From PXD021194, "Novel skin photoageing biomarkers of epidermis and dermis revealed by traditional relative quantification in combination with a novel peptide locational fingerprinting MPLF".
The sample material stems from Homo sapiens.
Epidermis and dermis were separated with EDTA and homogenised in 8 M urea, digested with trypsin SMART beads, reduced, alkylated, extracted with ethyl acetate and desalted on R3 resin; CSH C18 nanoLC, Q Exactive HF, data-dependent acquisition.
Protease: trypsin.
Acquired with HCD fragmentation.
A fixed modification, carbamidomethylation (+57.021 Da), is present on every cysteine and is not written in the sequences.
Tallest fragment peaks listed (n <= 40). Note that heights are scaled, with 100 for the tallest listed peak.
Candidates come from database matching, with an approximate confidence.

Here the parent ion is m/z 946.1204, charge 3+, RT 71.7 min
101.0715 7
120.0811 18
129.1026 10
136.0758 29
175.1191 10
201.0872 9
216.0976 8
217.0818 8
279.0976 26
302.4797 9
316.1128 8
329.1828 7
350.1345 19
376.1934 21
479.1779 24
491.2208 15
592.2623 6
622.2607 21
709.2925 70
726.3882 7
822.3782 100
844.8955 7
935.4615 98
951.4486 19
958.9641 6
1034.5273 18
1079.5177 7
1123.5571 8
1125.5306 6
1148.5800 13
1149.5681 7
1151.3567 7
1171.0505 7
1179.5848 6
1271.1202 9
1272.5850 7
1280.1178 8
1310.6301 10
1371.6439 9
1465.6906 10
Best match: YDAEISQIHQSVTDTNVILSMDNSR
Confidence: confident, 99%
Mods: none | Chemical formula: C118H190N34O45S | Precursor error: +1.7 ppm | Explained intensity: 85% | Bonds covered: 16 of 24 | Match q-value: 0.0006 | From protein: Keratin, type II cytoskeletal 2 epidermal (KRT2, P35908) | Protein positions: 317-341 | Protein's organism: Homo sapiens | Peptide ends: one end was not made by the enzyme
Assignments: y1 at 175.1191; y3 at 376.1934; y4 at 491.2208; y5 at 622.2607; y6 at 709.2925; y7 at 822.3782; y8 at 935.4615; y9 at 1034.5273; y10 at 1148.5800; y13 at 1465.6906; y17^2 at 958.9641; y21^2 at 1179.5848; b2 at 279.0976; b3 at 350.1345; b4 at 479.1779; b5 at 592.2623; b11 at 1272.5850; b12 at 1371.6439; b15^2 at 844.8955; b17^2 at 951.4486; y23-17^2 at 1271.1202; AE internal at 201.0872; SQ internal at 216.0976; TD internal at 217.0818; DAE internal at 316.1128; ISQ internal at 329.1828; immonium Q at 101.0715; immonium Y at 136.0758